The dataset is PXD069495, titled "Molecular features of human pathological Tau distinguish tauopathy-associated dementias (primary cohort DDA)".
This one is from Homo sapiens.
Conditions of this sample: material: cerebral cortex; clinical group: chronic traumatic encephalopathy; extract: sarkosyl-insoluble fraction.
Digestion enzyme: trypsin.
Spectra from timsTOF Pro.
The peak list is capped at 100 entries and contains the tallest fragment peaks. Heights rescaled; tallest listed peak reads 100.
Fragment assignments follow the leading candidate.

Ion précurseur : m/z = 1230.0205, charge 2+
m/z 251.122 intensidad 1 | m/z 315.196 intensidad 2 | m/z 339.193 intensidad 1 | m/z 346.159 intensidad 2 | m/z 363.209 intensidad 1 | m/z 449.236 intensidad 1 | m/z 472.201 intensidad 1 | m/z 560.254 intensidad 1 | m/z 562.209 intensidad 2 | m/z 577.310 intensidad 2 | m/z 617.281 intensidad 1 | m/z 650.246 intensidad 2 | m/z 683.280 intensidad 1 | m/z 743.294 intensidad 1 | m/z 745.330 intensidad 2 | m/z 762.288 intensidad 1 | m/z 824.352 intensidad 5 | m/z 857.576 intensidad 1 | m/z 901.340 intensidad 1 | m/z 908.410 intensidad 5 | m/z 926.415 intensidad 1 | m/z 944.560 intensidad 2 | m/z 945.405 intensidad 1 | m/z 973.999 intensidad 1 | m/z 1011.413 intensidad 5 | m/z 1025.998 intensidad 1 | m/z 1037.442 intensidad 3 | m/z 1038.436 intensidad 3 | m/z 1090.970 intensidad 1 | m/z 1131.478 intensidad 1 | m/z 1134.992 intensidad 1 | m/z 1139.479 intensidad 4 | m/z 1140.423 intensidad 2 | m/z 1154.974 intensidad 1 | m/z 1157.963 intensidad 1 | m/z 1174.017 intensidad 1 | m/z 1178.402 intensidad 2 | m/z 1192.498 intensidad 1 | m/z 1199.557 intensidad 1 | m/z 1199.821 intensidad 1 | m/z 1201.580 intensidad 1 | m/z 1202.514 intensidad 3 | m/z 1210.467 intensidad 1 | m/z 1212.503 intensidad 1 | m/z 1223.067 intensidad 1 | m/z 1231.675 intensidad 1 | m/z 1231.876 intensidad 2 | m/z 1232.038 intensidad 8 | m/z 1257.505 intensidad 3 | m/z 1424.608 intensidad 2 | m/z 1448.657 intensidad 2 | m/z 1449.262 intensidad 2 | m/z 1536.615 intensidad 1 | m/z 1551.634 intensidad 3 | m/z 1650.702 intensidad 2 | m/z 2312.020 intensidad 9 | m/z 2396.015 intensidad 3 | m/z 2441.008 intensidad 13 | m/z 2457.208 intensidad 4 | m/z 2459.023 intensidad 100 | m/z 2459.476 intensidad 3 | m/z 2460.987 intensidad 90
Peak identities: 449.236 y4, 824.352 y8, 1202.514 y11, 683.280 y12^2, 1551.634 y14, 1650.702 y15, 1090.970 y19^2, 908.410 b7, 1037.442 b8, 1257.505 b10, 251.122 a2, 2459.023 prec
Plausible peptides: {"FMC[+71.0371]EVQVEGYNYTGM[+15.9949]GNSTNK": 0.90}
Formula: C103H155N27O37S3
Calculated monoisotopic mass: 2458.0239 Da
Mass error: +1.0 ppm
Explained intensity: 40%
Protein match: ATP-dependent RNA helicase A (DHX9, Q08211)
Position in protein: 34-54
Neutral mass: 2458.026 Da
Order not fixed by the main ion series: F1-M2, C3-Q6, N11-T13, G14-N17, S18-K21